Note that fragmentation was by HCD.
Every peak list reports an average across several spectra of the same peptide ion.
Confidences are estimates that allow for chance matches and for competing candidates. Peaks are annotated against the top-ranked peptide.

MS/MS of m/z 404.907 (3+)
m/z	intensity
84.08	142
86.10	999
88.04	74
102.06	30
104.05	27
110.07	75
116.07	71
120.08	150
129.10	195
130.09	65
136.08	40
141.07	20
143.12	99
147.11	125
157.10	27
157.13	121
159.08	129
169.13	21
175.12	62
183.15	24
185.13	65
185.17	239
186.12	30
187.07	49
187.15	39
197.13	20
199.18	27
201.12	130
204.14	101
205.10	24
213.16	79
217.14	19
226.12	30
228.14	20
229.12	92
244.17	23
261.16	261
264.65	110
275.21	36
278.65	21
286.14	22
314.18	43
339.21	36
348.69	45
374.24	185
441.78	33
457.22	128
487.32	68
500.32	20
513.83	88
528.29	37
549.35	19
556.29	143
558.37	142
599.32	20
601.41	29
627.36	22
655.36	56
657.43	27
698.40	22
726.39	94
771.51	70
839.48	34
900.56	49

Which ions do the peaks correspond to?
ion	m/z
y1	147.11
y2	204.14
y3	261.16
y4	374.24
y5	487.32
y5++	244.17
y6	558.37
y7	657.43
y10++	513.83
y11++	549.35
b2	187.07
b4	457.22
b5	556.29
b5++	278.65
b6	655.36
b7	726.39
b8	839.48
y1-H2O	129.10
y1-NH3	130.09
y2-H2O	186.12
a1	88.04
a2	159.08
a5	528.29
a6	627.36
a7	698.40
internal-AL-CO	157.13
internal-AL	185.13
internal-LGG	228.14
imm K-NH3	84.08
imm L/I	86.10

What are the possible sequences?
DANRVVALLGGK, very high, 99%

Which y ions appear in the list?
y1, y2, y3, y4, y5, y6, y7, y10 and y11.

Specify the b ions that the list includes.
b2, b4, b5, b6, b7 and b8.